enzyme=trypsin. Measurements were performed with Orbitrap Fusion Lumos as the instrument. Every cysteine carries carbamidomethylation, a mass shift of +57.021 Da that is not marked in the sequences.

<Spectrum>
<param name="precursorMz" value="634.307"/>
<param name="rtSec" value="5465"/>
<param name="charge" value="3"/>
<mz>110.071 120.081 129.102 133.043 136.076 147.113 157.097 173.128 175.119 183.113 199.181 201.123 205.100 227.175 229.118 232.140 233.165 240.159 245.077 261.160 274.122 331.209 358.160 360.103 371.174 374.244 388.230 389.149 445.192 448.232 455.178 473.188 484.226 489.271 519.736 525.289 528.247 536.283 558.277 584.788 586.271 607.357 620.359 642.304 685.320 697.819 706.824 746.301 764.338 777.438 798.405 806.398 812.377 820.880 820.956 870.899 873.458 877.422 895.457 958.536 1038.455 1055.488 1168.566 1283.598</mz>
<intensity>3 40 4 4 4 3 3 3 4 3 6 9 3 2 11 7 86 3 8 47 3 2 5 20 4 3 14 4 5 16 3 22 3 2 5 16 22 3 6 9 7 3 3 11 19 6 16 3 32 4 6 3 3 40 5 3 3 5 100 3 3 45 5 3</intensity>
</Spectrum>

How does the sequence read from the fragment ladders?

Precursor record: m/z 634.307 | charge 3+ | neutral mass 1899.899 Da.

y series, C-terminal end first, starting from the mass of water plus a proton (19.018):
y1 175.119: +156.101 = R
y2 232.140: +57.021 = G
y3 331.209: +99.069 = V
y4 388.230: +57.021 = G
y5 525.289: +137.059 = H
y6 685.320: +160.031 = C(+57.02)
y7 798.405: +113.085 = L/I
y8 895.457: +97.052 = P
y9 1055.488: +160.031 = C(+57.02)
y10 1168.566: +113.078 = L/I
y11 1283.598: +115.032 = D
The whole peptide (MH+) lies 617.31 above the last y ion, matching residues not identified by this step

The b ladder begins at 1.007 (a proton) and is read from the N-terminus:
b2 261.160: +260.153 = a gap that fits F + L/I (order open)
b3 374.244: +113.084 = L/I
b4 489.271: +115.027 = D

b 489.271 plus y 1283.598 differs from the neutral mass plus two protons by 129.04 = E

Sequence with mass gaps: (260.153 Da)LDEDLCPLCHGVGR. Any L could be I.

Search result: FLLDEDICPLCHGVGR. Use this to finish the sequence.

Gap 260.153 -> FL (260.152)
Its calculated mass is 1899.897 Da, and the precursor gives 1899.899.

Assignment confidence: 99%
Assignments:
895.457  y8
233.165  a2
261.160  b2
1055.488  y9
120.081  F immonium
820.880  y14^2+
764.338  y13^2+
473.188  int LDED
528.247  y9^2+
360.103  int DED
685.320  y6
448.232  y8^2+
525.289  y5
706.824  y12^2+
388.230  y4
642.304  y11^2+
229.118  int LD
584.788  y10^2+
201.123  int LD-CO
245.077  int DE
232.140  y2
798.405  y7
199.181  int LL-CO
697.819  y12-H2O^2+
358.160  int LDE
877.422  y15^2+
1168.566  y10
519.736  y9-NH3^2+
175.119  y1
133.043  C(cam) immonium
129.102  int GV-CO
389.149  int DIC
371.174  int ICP
157.097  int GV
110.071  H immonium
1283.598  y11
374.244  b3
274.122  int IC
1038.455  y9-NH3
331.209  y3
227.175  int LL
489.271  b4